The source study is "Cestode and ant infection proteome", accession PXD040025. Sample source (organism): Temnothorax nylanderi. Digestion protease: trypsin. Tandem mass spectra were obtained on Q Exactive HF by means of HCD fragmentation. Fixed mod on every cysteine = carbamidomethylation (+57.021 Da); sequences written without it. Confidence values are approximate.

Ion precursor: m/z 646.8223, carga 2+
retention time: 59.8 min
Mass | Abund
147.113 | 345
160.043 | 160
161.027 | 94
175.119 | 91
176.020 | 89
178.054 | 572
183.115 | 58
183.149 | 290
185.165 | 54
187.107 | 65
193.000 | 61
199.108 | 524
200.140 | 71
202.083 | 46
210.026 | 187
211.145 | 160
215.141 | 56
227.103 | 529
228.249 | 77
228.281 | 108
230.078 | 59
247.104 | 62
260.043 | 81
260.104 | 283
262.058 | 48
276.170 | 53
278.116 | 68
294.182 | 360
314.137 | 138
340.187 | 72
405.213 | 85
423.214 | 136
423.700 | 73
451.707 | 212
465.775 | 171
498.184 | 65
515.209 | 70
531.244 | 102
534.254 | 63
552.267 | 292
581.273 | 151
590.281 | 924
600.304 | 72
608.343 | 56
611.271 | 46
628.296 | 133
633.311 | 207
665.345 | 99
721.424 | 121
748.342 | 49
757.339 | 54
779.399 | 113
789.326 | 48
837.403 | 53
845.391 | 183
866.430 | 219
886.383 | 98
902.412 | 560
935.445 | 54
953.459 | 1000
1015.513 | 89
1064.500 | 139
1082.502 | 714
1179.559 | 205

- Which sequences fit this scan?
  LPESSNIEEFK (prob. 99%)

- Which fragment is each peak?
  147.113 y1 | 183.149 a2 | 199.108 int(PE-CO) | 202.083 int(SN) | 211.145 b2 | 227.103 int(PE) | 276.170 y2-H2O | 294.182 y2 | 314.137 int(PES) | 340.187 b3 | 405.213 y3-H2O | 515.209 int(PESSN) | 534.254 y4-H2O | 552.267 y4 | 581.273 y10-H2O 2+ | 590.281 y10 2+ | 600.304 a6 | 611.271 b6-NH3 | 628.296 b6 | 779.399 y6 | 866.430 y7 | 935.445 y8-H2O | 953.459 y8 | 1064.500 y9-H2O | 1082.502 y9 | 1179.559 y10

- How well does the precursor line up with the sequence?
  theoretical_mz=646.8221; error=+0.3 ppm.

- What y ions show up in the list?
  y1, y2, y4, y6, y7, y8, y9 and y10.

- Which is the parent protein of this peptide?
  Fatty acid synthase (LOC112456262, A0A6J1PYK4, Temnothorax curvispinosus), residues 39 to 49; the same sequence is also encoded elsewhere (other genes: 1).